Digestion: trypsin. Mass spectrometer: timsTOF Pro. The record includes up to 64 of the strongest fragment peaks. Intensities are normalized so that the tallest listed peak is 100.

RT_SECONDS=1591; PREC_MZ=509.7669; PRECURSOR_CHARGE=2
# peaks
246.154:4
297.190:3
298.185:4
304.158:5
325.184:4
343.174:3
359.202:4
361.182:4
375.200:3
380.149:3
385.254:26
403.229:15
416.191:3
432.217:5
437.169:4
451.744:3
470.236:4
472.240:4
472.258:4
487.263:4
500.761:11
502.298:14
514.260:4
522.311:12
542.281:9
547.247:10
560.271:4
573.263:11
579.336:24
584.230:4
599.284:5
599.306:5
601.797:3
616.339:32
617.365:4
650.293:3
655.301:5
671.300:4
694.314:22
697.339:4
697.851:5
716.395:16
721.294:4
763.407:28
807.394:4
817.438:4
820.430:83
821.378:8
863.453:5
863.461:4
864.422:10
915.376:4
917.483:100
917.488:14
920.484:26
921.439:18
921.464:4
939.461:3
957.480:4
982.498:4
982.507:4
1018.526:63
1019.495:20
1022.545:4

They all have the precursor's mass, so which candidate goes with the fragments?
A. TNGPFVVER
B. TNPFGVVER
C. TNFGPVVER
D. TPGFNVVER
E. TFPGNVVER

D. Per candidate, the matched b and y ions number 5 for A, 4 for B, 4 for C, 7 for D and 5 for E.

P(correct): 0.99
Peak identities:
| m/z | ion |
|---|---|
| 304.158 | y2+ |
| 403.229 | y3+ |
| 416.191 | internal PGFN |
| 500.761 | precursor-H2O++ |
| 502.298 | y4+ |
| 599.284 | b6-NH3+ |
| 616.339 | y5+ |
| 763.407 | y6+ |
| 820.430 | y7+ |
| 917.483 | y8+ |
| 1018.526 | precursor+ |